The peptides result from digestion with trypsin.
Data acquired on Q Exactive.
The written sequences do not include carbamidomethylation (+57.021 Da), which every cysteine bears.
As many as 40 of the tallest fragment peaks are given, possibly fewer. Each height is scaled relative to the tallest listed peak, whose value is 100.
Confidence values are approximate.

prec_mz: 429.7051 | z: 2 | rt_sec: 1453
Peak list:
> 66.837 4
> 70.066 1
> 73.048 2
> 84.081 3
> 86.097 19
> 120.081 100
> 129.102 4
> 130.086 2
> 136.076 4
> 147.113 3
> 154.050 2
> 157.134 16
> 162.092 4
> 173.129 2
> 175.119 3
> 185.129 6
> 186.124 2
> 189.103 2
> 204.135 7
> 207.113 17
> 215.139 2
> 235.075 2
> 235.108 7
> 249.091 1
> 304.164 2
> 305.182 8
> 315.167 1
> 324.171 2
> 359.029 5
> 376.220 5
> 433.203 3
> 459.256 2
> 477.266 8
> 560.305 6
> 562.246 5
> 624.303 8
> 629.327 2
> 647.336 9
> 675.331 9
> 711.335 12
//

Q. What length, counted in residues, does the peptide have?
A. Peptide length = 8 residues.

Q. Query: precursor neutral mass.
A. 857.396 Da, which is the difference m/z − 1.00728 multiplied by 2.

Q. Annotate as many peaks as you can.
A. 147.113 = y1, 204.135 = y2, 305.182 = y3, 376.220 = y4, 477.266 = y5, 624.303 = y6, 711.335 = y7, 235.108 = b2, 129.102 = y1-H2O, 130.086 = y1-NH3, 186.124 = y2-H2O, 459.256 = y5-H2O, 560.305 = y6-CH4SO, 647.336 = y7-CH4SO, 207.113 = a2, 235.075 = SM(+15.99) internal, 249.091 = M(+15.99)T internal, 84.081 = imm K-NH3, 120.081 = imm F

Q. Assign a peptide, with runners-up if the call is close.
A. FSM(+15.99)TATGK 99%